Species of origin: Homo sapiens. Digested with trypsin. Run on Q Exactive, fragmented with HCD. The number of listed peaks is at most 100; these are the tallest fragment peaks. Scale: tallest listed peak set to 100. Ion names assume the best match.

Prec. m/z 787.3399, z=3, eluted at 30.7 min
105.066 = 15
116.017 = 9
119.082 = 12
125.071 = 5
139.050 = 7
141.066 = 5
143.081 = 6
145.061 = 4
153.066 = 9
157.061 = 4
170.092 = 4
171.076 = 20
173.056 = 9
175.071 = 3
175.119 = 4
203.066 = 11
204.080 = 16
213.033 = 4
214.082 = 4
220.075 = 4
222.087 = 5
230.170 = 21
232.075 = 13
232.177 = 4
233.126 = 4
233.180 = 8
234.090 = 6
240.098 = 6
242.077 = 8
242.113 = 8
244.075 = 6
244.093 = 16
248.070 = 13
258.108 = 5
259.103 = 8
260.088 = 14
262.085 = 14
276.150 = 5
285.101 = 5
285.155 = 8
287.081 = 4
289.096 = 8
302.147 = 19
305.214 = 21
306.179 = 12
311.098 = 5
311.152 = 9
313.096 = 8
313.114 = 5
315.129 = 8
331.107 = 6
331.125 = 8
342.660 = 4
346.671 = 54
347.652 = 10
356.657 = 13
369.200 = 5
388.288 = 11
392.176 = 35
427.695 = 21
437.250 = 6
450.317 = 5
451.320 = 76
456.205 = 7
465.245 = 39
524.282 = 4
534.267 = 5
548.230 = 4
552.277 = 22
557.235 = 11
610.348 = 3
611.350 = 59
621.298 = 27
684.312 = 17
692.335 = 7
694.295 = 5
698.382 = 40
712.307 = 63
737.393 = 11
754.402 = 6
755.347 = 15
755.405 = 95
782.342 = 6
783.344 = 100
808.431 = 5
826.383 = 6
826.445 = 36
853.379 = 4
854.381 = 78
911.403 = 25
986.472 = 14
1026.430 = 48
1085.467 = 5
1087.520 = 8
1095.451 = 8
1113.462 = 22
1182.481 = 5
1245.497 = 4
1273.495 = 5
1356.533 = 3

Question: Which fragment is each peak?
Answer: int AA = 143.081, int GS = 145.061, int GD = 173.056, int DS-CO = 175.071, int DS = 203.066, int C[Carbamidomethyl]A-CO = 204.080, int SC[Carbamidomethyl]-CO = 220.075, int C[Carbamidomethyl]A = 232.075, int C[Carbamidomethyl]T-CO = 234.090, int GDS-H2O = 242.077, int C[Carbamidomethyl]T-H2O = 244.075, int AGD = 244.093, int SC[Carbamidomethyl] = 248.070, int GDS = 260.088, int C[Carbamidomethyl]T = 262.085, int C[Carbamidomethyl]AG = 289.096, intact tag = 305.214, y2^2+ = 306.179, int AAGD = 315.129, int AGDS = 331.125, y4-H2O^2+ = 369.200, a1 = 437.250, y1 = 451.320, b1 = 465.245, a2 = 524.282, b2-H2O = 534.267, b2 = 552.277, y2 = 611.350, a3 = 684.312, b3-H2O = 694.295, y3 = 698.382, b3 = 712.307, y4-H2O = 737.393, a4 = 755.347, y4 = 755.405, b4 = 783.344, y5-H2O = 808.431, a5 = 826.383, y5 = 826.445, b5 = 854.381, b6 = 911.403, y6 = 986.472, b7 = 1026.430, a8 = 1085.467, y7 = 1087.520, b8-H2O = 1095.451, b8 = 1113.462, a9 = 1245.497, b9 = 1273.495, b10-H2O = 1356.533

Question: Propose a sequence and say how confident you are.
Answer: [TMTpro]-C[Carbamidomethyl]SC[Carbamidomethyl]AAGDSC[Carbamidomethyl]TC[Carbamidomethyl]AGSC[Carbamidomethyl]K[TMTpro]
Est. probability: 99%
Runners-up: none

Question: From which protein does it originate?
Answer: Metallothionein-2 (MT2A, P02795), residues 5 to 20.

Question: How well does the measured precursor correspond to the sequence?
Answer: Calculated m/z: 787.3400; error: -0.1 ppm.

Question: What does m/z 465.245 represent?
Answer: m/z 465.245 is labelled b1, which refers to the first residue (C), charge 1+.